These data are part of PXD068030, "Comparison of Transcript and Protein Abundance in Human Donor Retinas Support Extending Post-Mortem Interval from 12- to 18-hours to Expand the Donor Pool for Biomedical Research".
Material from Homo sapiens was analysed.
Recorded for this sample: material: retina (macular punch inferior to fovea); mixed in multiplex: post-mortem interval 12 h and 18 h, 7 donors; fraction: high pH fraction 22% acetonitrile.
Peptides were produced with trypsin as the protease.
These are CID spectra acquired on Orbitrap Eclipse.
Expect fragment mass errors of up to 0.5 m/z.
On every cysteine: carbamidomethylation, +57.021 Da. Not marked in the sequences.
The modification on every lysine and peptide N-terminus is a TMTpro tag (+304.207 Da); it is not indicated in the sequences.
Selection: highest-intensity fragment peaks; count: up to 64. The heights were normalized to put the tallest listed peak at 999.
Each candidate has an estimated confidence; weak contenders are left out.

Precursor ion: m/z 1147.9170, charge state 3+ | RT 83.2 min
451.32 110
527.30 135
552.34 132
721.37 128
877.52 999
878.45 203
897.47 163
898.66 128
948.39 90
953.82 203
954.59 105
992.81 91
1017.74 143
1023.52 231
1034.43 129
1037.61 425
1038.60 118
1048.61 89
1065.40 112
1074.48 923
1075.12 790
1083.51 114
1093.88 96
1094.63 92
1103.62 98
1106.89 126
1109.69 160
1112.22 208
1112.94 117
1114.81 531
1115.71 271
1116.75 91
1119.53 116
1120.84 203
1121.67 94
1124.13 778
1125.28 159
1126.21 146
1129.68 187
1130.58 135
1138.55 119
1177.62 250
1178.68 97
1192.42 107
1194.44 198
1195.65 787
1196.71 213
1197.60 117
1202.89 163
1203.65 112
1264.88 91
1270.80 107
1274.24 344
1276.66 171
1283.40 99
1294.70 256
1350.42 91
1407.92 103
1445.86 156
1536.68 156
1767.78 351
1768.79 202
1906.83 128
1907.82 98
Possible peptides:
- SSLESSGADPDWQELQIVGTCPDITK [near certain]
Modifications: only the fixed ones; Molecular formula: C136[13C]14H239N33[15N]4O52S; Calculated mass: 3440.7267 Da; Precursor error: +0.7 ppm; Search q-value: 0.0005; From protein: Leukocyte receptor cluster member 8 (LENG8, Q96PV6); Taxon: Homo sapiens; Peptide ends: one end was not made by the enzyme; Order not shown by the fragments: S1-E4, G7-A8, D9-W12, Q13-E14, G19-T20, P22-I24
Peak assignments: 451.32 -> y1; 552.34 -> y2; 721.37 -> b4; 877.52 -> y5; 878.45 -> y5 iso1; 897.47 -> b14 2+; 953.82 -> y14 2+ or b15 2+; 1023.52 -> b8; 1037.61 -> y6; 1038.60 -> y6 iso1; 1074.48 -> b17 2+; 1124.13 -> b18 2+; 1138.55 -> b9 or y7; 1177.62 -> y8-H2O; 1178.68 -> y8-H2O iso1; 1195.65 -> y8; 1196.71 -> y8 iso1; 1274.24 -> y20 2+; 1276.66 -> y9-H2O; 1283.40 -> b21 2+; 1294.70 -> y9; 1407.92 -> y10; 1445.86 -> b24 2+; 1536.68 -> b12; 1906.83 -> b15; 1907.82 -> b15 iso1